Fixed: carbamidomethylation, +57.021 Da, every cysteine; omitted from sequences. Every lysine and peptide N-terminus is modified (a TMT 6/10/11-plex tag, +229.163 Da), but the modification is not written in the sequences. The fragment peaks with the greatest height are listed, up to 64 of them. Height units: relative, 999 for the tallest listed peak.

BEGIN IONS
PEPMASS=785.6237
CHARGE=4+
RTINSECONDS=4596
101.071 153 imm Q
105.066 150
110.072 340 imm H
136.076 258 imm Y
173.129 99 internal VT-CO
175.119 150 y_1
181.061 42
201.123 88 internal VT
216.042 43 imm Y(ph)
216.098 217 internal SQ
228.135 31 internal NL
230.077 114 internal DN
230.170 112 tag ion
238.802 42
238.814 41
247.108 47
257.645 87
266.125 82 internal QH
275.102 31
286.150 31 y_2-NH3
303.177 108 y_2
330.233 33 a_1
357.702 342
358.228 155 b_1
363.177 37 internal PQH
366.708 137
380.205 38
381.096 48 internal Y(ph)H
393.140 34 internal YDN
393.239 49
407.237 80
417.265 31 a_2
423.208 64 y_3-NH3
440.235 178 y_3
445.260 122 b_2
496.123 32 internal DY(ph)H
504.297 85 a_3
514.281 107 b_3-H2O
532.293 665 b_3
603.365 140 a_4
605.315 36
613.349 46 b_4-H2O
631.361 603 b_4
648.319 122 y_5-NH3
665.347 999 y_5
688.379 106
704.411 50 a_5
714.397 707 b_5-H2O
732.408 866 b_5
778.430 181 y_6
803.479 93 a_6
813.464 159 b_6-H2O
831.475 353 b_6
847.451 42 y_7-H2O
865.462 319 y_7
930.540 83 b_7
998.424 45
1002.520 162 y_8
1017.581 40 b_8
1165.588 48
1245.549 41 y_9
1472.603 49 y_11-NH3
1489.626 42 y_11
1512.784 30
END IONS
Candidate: QSSVTVVSQYDNLEDY(ph)HSLPQHQR (85%) / QSSVTVVSQY(ph)DNLEDYHSLPQHQR (10%)
PTMs: phosphorylation on Y16
Chemical formula: C129[13C]4H205N37[15N]O48P
Calculated monoisotopic mass: 3138.4611 Da
Share of listed intensity explained: 86%
Cleavages seen: 17 of 23
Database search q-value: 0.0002
From protein: Rho GTPase-activating protein 32 (ARHGAP32, A7KAX9)
Neutral mass: 3138.466 Da

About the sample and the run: Source species: Homo sapiens. Experimental condition: material: epithelial cells; health: HER2-positive breast cancer; extract: phosphotyrosine immunoprecipitation and IMAC phosphopeptide enrichment. Proteins were digested with trypsin. Acquired on Q Exactive with HCD.